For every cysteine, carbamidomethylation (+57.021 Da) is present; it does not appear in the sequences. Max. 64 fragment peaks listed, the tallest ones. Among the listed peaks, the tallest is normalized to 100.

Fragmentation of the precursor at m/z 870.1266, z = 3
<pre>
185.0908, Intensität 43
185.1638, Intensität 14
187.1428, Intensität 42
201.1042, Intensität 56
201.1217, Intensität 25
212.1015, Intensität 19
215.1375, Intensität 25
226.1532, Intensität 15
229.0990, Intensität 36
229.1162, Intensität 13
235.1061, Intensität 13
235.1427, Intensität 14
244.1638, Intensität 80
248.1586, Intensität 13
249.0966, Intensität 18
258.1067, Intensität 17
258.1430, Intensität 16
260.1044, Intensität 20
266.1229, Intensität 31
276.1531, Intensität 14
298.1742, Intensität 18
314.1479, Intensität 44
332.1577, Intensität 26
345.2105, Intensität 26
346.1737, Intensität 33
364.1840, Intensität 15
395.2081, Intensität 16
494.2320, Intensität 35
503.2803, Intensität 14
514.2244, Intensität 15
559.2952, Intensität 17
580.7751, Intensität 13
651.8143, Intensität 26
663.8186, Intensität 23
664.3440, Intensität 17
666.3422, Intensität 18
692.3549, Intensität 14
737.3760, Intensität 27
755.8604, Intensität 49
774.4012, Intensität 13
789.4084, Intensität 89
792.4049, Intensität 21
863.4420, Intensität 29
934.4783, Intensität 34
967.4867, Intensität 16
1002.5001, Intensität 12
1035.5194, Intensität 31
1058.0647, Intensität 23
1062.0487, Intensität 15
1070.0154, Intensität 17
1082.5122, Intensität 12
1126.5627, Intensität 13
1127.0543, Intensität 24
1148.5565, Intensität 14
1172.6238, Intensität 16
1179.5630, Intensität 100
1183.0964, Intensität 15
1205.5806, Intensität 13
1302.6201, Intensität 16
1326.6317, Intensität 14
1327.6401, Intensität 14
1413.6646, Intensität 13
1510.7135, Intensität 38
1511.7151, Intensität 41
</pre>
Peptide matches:
  HQLDPSIDYKVEREEVEALLPK | tentative, 60%
Precursor neutral mass: 2607.358 Da
Peak assignments: 244.1638 = y2, 1058.0647 = y18++, 266.1229 = b2, 494.2320 = b4, 1070.0154 = b18++, 1126.5627 = b19++, 1183.0964 = b20++, 226.1532 = y2-H2O, 249.0966 = b2-NH3, 1179.5630 = b10-H2O, 298.1742 = int PSI
Probable co-eluting peptide: TLTLTDFLAEDSPGGGSSAPPSYPTK (3+), giving 215.1375 = b2, 248.1586 = y2, 345.2105 = y3, 692.3549 = y6, 789.4084 = y7, 792.4049 = b7, 1148.5565 = y12, 1302.6201 = y14

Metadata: organism=Sparus aurata. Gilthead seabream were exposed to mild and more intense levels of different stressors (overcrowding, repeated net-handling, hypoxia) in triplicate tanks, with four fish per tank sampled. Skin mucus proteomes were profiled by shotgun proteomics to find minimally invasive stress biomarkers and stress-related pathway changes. Recorded for this sample: material: skin mucus; treatment: hypoxia. The peptides come from proteins digested with trypsin. Note that the instrument was Q Exactive.